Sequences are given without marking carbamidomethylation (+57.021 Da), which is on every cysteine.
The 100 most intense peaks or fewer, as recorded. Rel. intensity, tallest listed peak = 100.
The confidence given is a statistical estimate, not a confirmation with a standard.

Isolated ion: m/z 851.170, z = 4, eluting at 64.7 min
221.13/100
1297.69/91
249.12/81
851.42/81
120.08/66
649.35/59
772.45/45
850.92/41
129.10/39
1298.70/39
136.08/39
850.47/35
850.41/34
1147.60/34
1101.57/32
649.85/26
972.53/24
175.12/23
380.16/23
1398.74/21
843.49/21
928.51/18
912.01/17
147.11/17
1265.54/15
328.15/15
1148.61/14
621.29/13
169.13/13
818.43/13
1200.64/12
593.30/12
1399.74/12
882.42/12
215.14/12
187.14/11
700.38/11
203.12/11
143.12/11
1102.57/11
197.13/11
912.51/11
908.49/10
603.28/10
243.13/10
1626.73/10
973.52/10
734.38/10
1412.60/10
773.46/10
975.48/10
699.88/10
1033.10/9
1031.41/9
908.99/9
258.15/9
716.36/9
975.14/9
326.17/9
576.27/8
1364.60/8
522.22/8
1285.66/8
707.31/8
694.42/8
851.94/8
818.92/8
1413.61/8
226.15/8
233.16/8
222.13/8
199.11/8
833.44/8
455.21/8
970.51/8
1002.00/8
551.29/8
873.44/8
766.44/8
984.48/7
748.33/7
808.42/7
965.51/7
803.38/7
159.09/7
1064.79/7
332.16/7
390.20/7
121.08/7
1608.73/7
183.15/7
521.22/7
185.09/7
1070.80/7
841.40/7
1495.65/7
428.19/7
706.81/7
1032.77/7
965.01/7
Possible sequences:
1) TFMVGSYGPRPEEYEFLTPVEEAPKGMLAR: fairly confident
Formula: C154H233N37O46S2
Theoretical neutral mass: 3400.6472 Da
Share of listed intensity explained: 53%
Backbone bonds with an ion: 11 of 29
Peak assignments: 120.08 Imm-F, 121.08 Imm-F 13C, 136.08 Imm-Y, 169.13 int PV-CO, 175.12 y(1), 187.14 int LT-CO, 197.13 int PV, 199.11 int TP, 215.14 int LT, 221.13 a(2), 222.13 a(2) 13C, 226.15 int PK, 249.12 b(2), 326.17 int PVE, 380.16 b(3), 390.20 int EFL, 455.21 int PVEE, 551.29 y(10)^2, 649.35 y(12)^2, 649.85 y(12)^2 13C, 699.88 y(13)^2, 700.38 y(13)^2 13C, 772.45 y(7), 773.46 y(7) 13C, 843.49 y(8), 972.53 y(9), 973.52 y(9) 13C, 975.14 y(26)^3, 975.48 y(26)^3 13C, 1101.57 y(10), 1102.57 y(10) 13C, 1200.64 y(11), 1297.69 y(12), 1298.70 y(12) 13C, 1398.74 y(13), 1399.74 y(13) 13C

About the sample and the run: This sample is of Homo sapiens origin. Recorded for this sample: clinical group: histologically normal; time: adult; material: natural killer cells; extract: basic reversed-phase peptide fractionation; method: basic reversed-phase fractionation, LTQ Orbitrap Elite; fraction: 17. Note that fragmentation was by HCD.